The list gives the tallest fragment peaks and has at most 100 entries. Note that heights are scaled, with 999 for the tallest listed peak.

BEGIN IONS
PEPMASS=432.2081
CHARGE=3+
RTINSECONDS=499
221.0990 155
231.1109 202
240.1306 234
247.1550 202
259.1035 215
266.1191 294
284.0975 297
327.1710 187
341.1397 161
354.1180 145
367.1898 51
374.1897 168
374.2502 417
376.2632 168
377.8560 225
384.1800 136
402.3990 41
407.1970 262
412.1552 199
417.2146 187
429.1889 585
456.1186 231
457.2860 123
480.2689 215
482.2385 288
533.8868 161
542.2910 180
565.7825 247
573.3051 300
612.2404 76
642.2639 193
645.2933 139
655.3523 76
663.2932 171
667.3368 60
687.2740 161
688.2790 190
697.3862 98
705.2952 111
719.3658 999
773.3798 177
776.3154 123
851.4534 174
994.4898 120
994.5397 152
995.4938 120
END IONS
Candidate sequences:
  YHQFESEKAR: 95%
PTMs: none | Calculated monoisotopic mass: 1293.6102 Da | Matched intensity: 35% | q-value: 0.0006
Fragment matches: y(3) (374.2502), y(9)(3+) (377.8560), b(3)-NH3 (412.1552), b(3) (429.1889), y(5)-NH3 (573.3051), b(5)-NH3 (688.2790), b(5) (705.2952), y(6) (719.3658), y(8) (994.4898), y(8) iso1 (995.4938)

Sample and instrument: Source organism: Flavobacterium johnsoniae. The sample: medium: CYE medium. The protease here was trypsin. The mass spectrometer used for acquisition was timsTOF Pro.